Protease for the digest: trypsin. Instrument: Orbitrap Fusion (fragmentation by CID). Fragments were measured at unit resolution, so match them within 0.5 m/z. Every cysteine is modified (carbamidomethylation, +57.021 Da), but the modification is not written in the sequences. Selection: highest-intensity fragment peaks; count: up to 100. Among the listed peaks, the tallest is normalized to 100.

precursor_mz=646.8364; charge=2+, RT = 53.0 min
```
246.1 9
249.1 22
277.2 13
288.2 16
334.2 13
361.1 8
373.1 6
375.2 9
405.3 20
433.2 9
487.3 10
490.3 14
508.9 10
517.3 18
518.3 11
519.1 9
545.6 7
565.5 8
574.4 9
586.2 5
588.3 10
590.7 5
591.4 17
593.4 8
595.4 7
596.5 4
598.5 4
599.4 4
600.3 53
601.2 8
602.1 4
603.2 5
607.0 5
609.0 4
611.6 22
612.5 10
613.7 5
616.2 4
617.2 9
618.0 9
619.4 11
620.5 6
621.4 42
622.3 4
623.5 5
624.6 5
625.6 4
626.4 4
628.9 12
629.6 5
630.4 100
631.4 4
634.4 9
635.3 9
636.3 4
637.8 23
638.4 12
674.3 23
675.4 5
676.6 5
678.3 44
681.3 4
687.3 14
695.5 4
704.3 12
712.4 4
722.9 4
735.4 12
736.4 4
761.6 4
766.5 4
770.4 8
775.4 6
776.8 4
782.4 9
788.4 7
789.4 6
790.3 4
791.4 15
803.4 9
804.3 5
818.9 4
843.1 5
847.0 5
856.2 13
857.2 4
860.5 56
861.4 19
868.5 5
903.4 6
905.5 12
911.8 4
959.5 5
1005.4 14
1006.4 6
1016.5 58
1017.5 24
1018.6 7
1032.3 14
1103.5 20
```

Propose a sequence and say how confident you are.
YIGVGEGVDDLR
Posterior probability: 99%
Competing matches: none

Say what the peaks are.
1016.5 -> y10+; 860.5 -> y8+; 600.3 -> y5-NH3+; 1017.5 -> y10+ M+1; 637.8 -> p-H2O++; 674.3 -> y6+; 249.1 -> a2+; 405.3 -> a4+; 861.4 -> y8+ M+1; 591.4 -> a6+; 288.2 -> y2+; 1005.4 -> b10+; 490.3 -> b5+; 277.2 -> b2+; 334.2 -> b3+; 619.4 -> b6+; 518.3 -> y4+; 508.9 -> y10++; 433.2 -> b4+; 803.4 -> y7+; 565.5 -> y11++; 601.2 -> y5-NH3+ M+1; 1006.4 -> b10+ M+1; 775.4 -> b8+; 675.4 -> y6+ M+1; 804.3 -> y7+ M+1; 959.5 -> y9+

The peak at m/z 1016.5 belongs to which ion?
You are looking at y10+ at m/z 1016.5, which corresponds to the last 10 residues (GVGEGVDDLR), charge 1+.

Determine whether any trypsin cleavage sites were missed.
None.

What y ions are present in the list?
y2, y4, y6, y7, y8, y9, y10 and y11.

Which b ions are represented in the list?
b2, b3, b4, b5, b6, b8 and b10.